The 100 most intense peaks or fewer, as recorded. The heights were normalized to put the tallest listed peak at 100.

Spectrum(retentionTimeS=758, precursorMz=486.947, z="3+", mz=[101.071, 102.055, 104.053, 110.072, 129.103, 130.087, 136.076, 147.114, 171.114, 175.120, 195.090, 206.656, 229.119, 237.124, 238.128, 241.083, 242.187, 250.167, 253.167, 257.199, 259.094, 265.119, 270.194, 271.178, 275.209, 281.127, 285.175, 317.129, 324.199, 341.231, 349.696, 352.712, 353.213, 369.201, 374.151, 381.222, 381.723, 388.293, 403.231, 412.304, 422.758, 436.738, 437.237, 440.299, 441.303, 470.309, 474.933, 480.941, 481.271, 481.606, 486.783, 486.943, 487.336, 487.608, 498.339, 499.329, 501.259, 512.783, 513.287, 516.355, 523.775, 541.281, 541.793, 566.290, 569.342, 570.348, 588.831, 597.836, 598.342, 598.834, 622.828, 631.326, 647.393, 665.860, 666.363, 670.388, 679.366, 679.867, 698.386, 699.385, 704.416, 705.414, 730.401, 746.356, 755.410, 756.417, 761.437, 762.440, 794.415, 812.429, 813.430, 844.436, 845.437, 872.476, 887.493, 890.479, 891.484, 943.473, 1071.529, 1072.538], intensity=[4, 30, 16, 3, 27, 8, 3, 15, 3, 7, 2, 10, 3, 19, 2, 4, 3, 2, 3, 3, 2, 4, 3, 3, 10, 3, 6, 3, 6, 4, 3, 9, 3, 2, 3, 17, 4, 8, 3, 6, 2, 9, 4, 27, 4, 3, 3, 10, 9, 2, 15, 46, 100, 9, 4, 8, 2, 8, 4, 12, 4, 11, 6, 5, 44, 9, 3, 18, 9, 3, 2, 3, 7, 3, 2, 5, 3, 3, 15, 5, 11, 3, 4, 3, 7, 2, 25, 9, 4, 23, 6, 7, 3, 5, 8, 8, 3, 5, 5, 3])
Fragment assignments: 147.114 = y1 +K; 275.209 = y2 +K; 388.293 = y3 +I; 516.355 = y4 +Q; 647.393 = y5 +M; 324.199 = y5^2; 704.416 = y6 +G; 352.712 = y6^2; 761.437 = y7 +G; 381.222 = y7^2; 890.479 = y8 +E; 270.194 = b2 +IR; 341.231 = b3 +A; 440.299 = b4 +V; 569.342 = b5 +E; 285.175 = b5^2; 698.386 = b6 +E; 349.696 = b6^2; 755.410 = b7 +G; 812.429 = b8 +G; 943.473 = b9 +M; 1071.529 = b10 +Q; 129.103 = y1-H2O; 130.087 = y1-NH3; 257.199 = y2-H2O; 498.339 = y4-H2O; 499.329 = y4-NH3; 250.167 = y4-NH3^2; 872.476 = y8-H2O; 436.738 = y8-H2O^2; 501.259 = y9-H2O^2; 253.167 = b2-NH3; 369.201 = b7-H2O^2; 794.415 = b8-H2O; 412.304 = a4; 670.388 = a6; 480.941 = precursor-H2O^3; 486.943 = precursor^3; 171.114 = int. AV; 229.119 = int. VE; 241.083 = int. EE-H2O; 242.187 = int. IK; 259.094 = int. EE; 317.129 = int. GMQ; 374.151 = int. GGMQ; 101.071 = immonium Q; 102.055 = immonium E; 104.053 = immonium M; 353.213 = y6^2+i; 381.723 = y7^2+i; 437.237 = y8-H2O^2+i; 441.303 = b4+i; 481.271 = precursor-H2O^3+i; 481.606 = precursor-H2O^3+2i; 570.348 = b5+i; 699.385 = b6+i; 705.414 = y6+i; 756.417 = b7+i; 762.440 = y7+i; 813.430 = b8+i; 891.484 = y8+i; 1072.538 = b10+i
Likeliest peptide: IRAVEEGGMQIKK
Reliability: good, 90%
Formula: C62H111N19O19S
Explained intensity: 64%
Cleavages seen: 11 of 12
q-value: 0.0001
Observed mass: 1457.819 Da
Order not fixed by the main ion series: I1-R2

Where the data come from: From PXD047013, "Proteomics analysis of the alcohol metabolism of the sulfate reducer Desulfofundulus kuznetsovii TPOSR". The sample comes from Desulfofundulus sp. TPOSR. Cell pellets sonicated in Tris-HCl, reduced (DTT), denatured (urea), alkylated (acrylamide), protein aggregation capture on magnetic beads, trypsin digestion, C8 cleanup; nanoLC C18 50 min gradient, Orbitrap Exploris 480 MS/MS, label-free quantification. The sample: strain: TPOSR (DSM 110707); genome: GCF_011393055.1; material: cells; treatment: lactate (20 mM) as electron donor; time: mid-exponential phase. Enzyme used for proteolysis: trypsin. Acquisition details: instrument Orbitrap Exploris 480, fragmentation HCD.